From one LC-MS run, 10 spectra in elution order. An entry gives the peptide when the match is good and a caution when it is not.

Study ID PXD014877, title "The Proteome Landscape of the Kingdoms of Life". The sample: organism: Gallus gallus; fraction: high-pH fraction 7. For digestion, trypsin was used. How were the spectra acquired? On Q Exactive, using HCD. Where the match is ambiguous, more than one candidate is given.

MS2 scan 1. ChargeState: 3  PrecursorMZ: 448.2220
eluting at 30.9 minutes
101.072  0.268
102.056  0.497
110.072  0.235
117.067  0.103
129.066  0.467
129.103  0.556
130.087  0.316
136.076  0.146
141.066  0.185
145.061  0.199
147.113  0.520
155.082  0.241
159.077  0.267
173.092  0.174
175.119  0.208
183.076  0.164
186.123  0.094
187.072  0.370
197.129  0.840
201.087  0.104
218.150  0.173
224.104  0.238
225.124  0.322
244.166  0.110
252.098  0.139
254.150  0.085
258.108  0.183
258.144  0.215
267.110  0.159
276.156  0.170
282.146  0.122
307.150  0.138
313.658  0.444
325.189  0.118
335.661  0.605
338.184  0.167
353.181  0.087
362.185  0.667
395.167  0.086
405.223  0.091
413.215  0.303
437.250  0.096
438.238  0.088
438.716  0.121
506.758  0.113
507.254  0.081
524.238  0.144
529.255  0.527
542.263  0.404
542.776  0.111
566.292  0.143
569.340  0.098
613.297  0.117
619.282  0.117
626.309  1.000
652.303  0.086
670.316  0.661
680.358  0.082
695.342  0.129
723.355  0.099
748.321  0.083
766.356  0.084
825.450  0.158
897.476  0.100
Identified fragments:
a2	101.072
Imm-E	102.056
Imm-H	110.072
b2	129.066
y1-H2O	129.103
y1-NH3	130.087
y1	147.113
y2	218.150
b3	258.108
int(EQH)	395.167
y9++	506.758
y5	569.340
y12-H2O++	626.309
y8	897.476
Candidate sequences: {"AGEADAEQHTLAK with an M+2 precursor": "99%"}

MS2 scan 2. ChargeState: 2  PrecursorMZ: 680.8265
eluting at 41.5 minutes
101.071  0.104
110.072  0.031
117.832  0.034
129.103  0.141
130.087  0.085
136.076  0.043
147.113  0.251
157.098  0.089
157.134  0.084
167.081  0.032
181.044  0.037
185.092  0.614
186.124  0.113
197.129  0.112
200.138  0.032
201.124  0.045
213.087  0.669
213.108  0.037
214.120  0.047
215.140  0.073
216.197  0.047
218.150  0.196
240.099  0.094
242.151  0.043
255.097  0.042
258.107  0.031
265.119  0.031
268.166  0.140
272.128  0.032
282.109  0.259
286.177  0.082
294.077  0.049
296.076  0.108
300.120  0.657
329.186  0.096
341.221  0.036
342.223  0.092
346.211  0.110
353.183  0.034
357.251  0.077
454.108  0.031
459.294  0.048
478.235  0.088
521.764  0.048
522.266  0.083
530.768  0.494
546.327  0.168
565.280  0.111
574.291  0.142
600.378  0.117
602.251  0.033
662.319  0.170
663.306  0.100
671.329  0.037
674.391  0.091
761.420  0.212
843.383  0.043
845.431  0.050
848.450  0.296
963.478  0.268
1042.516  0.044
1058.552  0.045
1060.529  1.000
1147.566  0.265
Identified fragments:
Imm-Q	101.071
y1-H2O	129.103
y1-NH3	130.087
y1	147.113
a2	185.092
y2-NH3	201.124
b2	213.087
y2	218.150
int(LQ)	242.151
a3	272.128
b3-H2O	282.109
b3	300.120
y3-NH3	329.186
y3	346.211
y4	459.294
y10-H2O++	521.764
y10-H2O++ 13C	522.266
y10++	530.768
y5	546.327
y11-H2O++	565.280
y11++	574.291
y6	674.391
y7	761.420
y8	848.450
y9	963.478
y10-H2O	1042.516
y10	1060.529
y11	1147.566
Candidate sequences: {"DPSPDSSQSLQAK with an M+1 precursor": "99%"}

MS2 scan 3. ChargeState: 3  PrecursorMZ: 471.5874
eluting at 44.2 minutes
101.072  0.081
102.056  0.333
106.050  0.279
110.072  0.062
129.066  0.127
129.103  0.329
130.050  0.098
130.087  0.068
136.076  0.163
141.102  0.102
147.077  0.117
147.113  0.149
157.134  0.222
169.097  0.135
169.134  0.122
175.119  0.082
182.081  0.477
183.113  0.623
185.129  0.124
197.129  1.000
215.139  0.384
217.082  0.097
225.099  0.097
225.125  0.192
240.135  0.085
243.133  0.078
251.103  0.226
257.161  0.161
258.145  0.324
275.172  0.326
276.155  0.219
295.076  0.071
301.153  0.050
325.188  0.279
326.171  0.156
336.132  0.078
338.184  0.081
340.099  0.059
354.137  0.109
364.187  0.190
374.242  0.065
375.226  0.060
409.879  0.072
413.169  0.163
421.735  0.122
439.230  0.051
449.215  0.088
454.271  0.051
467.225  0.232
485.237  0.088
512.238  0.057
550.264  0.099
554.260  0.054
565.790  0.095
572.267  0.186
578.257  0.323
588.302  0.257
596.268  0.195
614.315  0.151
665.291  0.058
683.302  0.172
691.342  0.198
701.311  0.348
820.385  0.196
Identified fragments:
Imm-Q	101.072
Imm-E	102.056
y1-H2O	129.103
y1-NH3	130.087
y1	147.113
a2	157.134
b2	185.129
y2-H2O	257.161
y2-NH3	258.145
y2	275.172
y11+++	409.879
y10++	565.790
y5	588.302
y11++	614.315
Candidate sequences: {"LAPAEDVKPSEQK with an M+1 precursor": "90%"}

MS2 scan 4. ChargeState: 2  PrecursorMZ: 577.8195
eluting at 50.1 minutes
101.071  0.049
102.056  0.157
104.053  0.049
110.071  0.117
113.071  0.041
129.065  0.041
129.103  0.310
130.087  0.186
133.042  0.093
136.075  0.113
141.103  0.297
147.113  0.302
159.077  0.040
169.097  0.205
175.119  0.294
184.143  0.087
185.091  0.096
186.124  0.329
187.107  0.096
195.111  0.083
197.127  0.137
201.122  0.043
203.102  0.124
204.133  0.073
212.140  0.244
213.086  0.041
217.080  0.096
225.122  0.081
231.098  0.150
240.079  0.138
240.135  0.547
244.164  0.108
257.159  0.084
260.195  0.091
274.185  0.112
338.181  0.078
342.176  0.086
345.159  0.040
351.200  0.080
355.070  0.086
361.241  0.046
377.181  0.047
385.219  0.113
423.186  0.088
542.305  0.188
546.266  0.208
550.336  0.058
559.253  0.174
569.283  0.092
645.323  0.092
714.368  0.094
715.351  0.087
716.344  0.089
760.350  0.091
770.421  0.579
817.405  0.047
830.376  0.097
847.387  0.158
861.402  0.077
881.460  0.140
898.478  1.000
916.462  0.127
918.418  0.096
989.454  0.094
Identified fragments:
Imm-Q	101.071
Imm-Y	136.075
y1	175.119
b2-NH3	240.135
b2	257.159
y2	338.181
b3	385.219
y8++	542.305
y4	550.336
y6	770.421
y7-NH3	881.460
y7	898.478
Candidate sequences: {"AK[Carbamidomethyl]QGYVIYR": "70%"}

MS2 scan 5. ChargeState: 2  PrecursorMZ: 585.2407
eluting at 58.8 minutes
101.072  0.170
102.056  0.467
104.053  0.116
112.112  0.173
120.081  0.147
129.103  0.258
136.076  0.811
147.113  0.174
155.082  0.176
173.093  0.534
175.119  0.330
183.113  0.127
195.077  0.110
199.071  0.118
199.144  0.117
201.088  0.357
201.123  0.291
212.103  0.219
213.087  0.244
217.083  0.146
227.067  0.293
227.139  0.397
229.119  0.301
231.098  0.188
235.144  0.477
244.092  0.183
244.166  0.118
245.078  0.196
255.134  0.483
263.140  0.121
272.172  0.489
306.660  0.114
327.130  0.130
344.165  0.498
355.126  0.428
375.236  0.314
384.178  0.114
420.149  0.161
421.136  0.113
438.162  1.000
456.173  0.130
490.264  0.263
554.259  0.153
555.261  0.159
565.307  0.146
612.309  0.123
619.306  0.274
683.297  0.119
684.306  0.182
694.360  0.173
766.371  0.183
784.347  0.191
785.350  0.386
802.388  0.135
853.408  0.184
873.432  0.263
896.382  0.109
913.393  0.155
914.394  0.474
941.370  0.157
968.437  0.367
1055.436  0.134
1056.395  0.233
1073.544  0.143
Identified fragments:
Imm-E	102.056
Imm-M	104.053
a2	201.123
b2	229.119
y3	344.165
y8	941.370
y9	1056.395
Candidate sequences: {"LDEDSEHPPM": "40%"}

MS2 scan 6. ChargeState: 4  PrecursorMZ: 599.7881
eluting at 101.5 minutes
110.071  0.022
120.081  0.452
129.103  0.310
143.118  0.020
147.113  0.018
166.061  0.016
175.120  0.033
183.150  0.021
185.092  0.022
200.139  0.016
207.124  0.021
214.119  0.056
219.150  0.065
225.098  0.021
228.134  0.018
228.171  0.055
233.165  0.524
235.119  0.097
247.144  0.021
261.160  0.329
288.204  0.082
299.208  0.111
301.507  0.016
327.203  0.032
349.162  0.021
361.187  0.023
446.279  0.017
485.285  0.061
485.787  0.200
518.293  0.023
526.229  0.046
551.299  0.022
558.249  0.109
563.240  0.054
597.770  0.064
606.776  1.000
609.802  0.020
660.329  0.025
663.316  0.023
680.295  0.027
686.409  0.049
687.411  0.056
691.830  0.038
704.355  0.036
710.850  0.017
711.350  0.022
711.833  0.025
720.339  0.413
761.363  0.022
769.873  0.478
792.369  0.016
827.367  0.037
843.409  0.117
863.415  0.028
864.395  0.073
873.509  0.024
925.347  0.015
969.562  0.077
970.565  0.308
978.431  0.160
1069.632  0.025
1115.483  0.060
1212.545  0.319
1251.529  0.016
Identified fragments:
Imm-H	110.071
Imm-F	120.081
y1-H2O	129.103
y1	147.113
b2	225.098
b5	526.229
y12++	609.802
y13++	660.329
b7	680.295
y14++	710.850
y14++ 13C	711.350
y7	792.369
b8	827.367
y8	863.415
Candidate sequences: {"SHSDVPGFFTTGNALADQHAGHK with an M+2 precursor": "90%"}

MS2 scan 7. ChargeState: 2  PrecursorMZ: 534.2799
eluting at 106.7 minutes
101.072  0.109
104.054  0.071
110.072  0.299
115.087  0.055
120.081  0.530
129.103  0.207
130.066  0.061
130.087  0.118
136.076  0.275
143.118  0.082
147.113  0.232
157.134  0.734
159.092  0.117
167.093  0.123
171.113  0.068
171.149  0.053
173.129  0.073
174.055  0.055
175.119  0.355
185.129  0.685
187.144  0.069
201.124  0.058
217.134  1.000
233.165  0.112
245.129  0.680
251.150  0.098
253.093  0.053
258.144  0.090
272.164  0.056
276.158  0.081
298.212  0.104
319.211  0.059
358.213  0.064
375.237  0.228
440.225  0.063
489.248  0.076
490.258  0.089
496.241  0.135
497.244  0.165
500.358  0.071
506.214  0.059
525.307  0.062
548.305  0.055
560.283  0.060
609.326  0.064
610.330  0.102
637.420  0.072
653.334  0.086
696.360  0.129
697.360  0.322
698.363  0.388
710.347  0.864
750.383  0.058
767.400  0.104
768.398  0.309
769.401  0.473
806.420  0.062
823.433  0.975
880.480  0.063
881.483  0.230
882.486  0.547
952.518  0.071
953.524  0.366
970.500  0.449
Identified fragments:
Imm-F	120.081
Imm-Y	136.076
int(IG-CO)	143.118
int(IG)	171.113
int(SL-CO)	173.129
y1	175.119
int(SL)	201.124
a2	217.134
b2	245.129
b3	358.213
y3	375.237
y4	490.258
b5-H2O	560.283
y5	653.334
y6	710.347
y7	823.433
y8	970.500
Candidate sequences: {"PFIGYDSLR": "99%"}
Mass error: +0.5 ppm

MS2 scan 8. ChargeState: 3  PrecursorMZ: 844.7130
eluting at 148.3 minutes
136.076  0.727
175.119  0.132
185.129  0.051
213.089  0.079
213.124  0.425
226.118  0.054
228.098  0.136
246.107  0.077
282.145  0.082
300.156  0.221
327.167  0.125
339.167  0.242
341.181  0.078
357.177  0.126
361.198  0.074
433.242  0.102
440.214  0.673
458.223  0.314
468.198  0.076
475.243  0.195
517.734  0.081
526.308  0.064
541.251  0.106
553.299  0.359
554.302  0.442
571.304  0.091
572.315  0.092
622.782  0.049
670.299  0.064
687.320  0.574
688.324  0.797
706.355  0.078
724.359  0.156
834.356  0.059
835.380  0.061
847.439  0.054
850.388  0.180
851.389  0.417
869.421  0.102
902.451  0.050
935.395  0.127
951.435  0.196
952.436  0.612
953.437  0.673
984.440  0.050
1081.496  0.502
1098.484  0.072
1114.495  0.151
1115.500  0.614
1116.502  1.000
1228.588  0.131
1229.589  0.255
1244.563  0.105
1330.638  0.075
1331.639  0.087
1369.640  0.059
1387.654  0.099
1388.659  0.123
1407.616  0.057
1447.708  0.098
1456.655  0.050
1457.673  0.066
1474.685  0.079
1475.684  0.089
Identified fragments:
Imm-Y	136.076
y4	433.242
y9++	541.251
y10++	622.782
y6	706.355
b8-H2O	834.356
y7	869.421
b9-H2O	935.395
y8	984.440
y9	1081.496
y10	1244.563
y11	1407.616
Candidate sequences: {"LC[Carbamidomethyl]DFGSATTVAYYPDYSWSAQK with an M+2 precursor": "90%"}

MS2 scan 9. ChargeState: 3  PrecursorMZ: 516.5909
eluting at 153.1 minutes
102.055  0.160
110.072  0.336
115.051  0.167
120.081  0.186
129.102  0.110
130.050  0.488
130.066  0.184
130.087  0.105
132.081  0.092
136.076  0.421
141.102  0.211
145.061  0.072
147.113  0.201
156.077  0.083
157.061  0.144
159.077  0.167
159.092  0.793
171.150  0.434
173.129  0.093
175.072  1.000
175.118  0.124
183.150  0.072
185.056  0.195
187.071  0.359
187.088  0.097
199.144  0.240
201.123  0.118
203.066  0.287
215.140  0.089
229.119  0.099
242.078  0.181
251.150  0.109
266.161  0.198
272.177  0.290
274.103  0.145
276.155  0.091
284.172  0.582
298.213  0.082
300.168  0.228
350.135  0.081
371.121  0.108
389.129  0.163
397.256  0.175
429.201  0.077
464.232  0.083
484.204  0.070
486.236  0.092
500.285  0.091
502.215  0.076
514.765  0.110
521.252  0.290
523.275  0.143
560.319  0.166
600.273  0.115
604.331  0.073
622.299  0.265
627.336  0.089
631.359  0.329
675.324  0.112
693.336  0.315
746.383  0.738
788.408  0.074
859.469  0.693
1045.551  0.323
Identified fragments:
Imm-E	102.055
Imm-H	110.072
y1-H2O	129.102
y1-NH3	130.087
Imm-Y	136.076
int(SG)	145.061
y1	147.113
int(GE-CO)	159.077
Imm-W	159.092
a2	175.072
b2-H2O	185.056
int(GE)	187.071
int(LD-CO)	201.123
b2	203.066
int(LD)	229.119
b3-H2O	242.078
int(LH)	251.150
y2-H2O	266.161
int(LW-CO)	272.177
int(SGE)	274.103
y2	284.172
int(LW)	300.168
int(DAY)	350.135
b4-H2O	371.121
b4	389.129
y3	397.256
b5-H2O	484.204
int(GELW)	486.236
b5	502.215
y8-NH3++	514.765
y8++	523.275
y4	560.319
y5	631.359
y6	746.383
y7	859.469
y8	1045.551
Candidate sequences: {"DSGELWLDAYLHK with an M+1 precursor": "99%"}

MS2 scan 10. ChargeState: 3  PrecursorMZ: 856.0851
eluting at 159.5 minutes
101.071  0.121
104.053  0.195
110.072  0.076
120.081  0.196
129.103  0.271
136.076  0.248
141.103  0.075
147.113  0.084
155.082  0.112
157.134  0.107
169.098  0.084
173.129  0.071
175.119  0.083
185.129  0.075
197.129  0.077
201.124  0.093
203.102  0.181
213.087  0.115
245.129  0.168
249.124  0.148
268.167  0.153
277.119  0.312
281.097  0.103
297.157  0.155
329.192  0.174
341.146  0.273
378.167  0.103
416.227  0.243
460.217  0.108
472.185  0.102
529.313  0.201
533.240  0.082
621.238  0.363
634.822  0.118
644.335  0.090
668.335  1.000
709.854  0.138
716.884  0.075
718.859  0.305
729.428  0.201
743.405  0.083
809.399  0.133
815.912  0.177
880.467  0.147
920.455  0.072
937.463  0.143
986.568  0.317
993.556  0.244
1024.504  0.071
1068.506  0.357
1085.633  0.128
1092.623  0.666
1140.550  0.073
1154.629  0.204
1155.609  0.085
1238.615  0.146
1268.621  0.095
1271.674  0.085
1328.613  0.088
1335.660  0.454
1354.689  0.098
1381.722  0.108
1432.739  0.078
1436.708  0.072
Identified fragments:
Imm-Q	101.071
Imm-M	104.053
Imm-Y	136.076
y1	175.119
b2-H2O	197.129
b3-H2O	268.167
y3	329.192
y4	416.227
y5	529.313
y7	729.428
y10	986.568
y11	1085.633
Candidate sequences: {"LTAYSPDN[Deamidated]QSSMNAVGSLSLLSPGR": "40%", "LTAYSPDNQSSMN[Deamidated]AVGSLSLLSPGR": "35%", "LTAYSPDNQ[Deamidated]SSMNAVGSLSLLSPGR": "10%"}